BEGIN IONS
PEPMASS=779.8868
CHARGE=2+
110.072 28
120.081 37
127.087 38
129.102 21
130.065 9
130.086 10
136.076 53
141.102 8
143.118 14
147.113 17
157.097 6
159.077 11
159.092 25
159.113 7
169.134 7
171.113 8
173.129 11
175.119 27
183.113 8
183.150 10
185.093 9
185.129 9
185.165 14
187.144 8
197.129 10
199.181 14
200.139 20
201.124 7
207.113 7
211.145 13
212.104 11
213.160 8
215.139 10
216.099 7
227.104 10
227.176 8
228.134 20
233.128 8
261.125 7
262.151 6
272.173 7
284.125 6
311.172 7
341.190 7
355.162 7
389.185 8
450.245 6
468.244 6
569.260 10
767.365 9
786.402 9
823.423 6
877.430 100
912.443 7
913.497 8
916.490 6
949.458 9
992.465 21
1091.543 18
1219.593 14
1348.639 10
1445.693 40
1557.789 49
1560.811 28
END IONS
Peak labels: 175.119 y1 +R | 877.430 y8 | 992.465 y9 +D | 1091.543 y10 +V | 1219.593 y12 +GA | 1348.639 y13 +E | 1445.693 y14 +P | 211.145 b2 +LP | 468.244 b5 +EGA | 183.150 a2 | 228.134 int. GAV | 284.125 int. PEG | 355.162 int. PEGA | 569.260 int. PEGAVD | 120.081 imm F | 159.092 imm W
Sequence: LPEGAVDPWGTFGGR (prob. 0.99)
Modifications: none | Theoretical neutral mass: 1557.7576 Da | Share of listed intensity explained: 38% | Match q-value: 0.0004

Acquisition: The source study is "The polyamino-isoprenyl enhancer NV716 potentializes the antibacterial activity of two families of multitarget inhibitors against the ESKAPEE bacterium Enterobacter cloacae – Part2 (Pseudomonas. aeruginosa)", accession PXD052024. Sample organism: Pseudomonas aeruginosa BWHPSA046. Conditions of this sample: strain: PAO1; material: total cell lysate; extract: streptavidin enrichment of desthiobiotin-clicked proteins. The digesting enzyme was trypsin. Tandem mass spectra were obtained on Q Exactive Plus. Fragment peaks have been charge-reduced to 1+ wherever their charge could be determined.